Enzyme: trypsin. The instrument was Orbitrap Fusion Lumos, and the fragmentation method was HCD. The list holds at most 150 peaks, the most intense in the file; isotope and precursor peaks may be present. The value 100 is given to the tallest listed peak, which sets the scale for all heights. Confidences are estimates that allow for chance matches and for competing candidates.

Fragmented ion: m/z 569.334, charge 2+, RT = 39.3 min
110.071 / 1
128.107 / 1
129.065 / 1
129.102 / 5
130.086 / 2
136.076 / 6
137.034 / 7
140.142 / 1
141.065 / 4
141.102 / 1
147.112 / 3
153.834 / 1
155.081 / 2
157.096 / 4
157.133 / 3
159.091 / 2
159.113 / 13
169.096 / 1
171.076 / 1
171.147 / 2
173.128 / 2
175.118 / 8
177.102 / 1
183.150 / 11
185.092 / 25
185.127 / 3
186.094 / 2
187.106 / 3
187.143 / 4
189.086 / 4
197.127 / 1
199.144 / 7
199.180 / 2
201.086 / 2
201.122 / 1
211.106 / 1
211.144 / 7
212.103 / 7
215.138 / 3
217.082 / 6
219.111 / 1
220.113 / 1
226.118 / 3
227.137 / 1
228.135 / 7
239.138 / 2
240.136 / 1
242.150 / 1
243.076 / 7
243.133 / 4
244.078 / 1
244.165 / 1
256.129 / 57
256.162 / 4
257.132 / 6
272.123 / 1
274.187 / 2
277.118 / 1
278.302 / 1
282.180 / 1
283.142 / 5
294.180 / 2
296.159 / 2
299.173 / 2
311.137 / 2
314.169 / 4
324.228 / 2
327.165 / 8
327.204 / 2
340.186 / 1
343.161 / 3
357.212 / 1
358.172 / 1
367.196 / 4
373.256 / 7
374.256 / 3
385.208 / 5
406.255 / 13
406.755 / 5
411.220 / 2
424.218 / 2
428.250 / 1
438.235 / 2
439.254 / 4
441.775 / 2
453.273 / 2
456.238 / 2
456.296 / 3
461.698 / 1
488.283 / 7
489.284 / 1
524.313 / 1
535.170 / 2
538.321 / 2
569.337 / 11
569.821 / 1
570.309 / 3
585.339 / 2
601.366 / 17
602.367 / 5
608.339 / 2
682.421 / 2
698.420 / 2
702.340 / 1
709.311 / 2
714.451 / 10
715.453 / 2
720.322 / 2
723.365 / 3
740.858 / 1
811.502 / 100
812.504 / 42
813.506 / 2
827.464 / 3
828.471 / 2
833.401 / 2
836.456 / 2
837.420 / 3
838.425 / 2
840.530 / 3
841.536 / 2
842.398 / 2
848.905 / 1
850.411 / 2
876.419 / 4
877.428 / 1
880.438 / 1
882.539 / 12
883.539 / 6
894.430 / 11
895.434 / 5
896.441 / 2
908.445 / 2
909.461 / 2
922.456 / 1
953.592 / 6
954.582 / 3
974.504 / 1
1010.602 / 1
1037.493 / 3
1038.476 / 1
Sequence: [Delta:H(2)C(2)]-TGAAPIIDVVR (confidence 85%)
Modified residues: an acetaldehyde adduct on the N-terminus
Theoretical neutral mass: 1136.6554 Da
Share of listed intensity explained: 62%
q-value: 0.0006
Precursor neutral mass: 1136.653 Da
Order taken from the database: none
Fragment annotation: 129.065 [int GA] | 141.102 [int AP-CO] | 157.096 [a2] | 169.096 [int AP] | 171.147 [int VV-CO] | 175.118 [y1] | 183.150 [int PI-CO] | 185.092 [b2] | 186.094 [b2 isotope] | 199.144 [int VV] | 211.144 [int PI] | 228.135 [a3] | 240.136 [int AAP] | 256.129 [b3] | 257.132 [b3 isotope] | 274.187 [y2] | 282.180 [int API] | 299.173 [a4] | 314.169 [int DVV] | 324.228 [int PII] | 327.165 [b4] | 373.256 [y3] | 374.256 [y3 isotope] | 406.255 [y7++] | 406.755 [y7++ isotope] | 424.218 [b5] | 439.254 [int PIID] | 441.775 [y8++] | 488.283 [y4] | 489.284 [y4 isotope] | 538.321 [int PIIDV] | 569.337 [precursor++] | 601.366 [y5] | 602.367 [y5 isotope] | 714.451 [y6] | 715.453 [y6 isotope] | 811.502 [y7] | 812.504 [y7 isotope] | 813.506 [y7 2nd isotope] | 882.539 [y8] | 883.539 [y8 isotope] | 1010.602 [y10]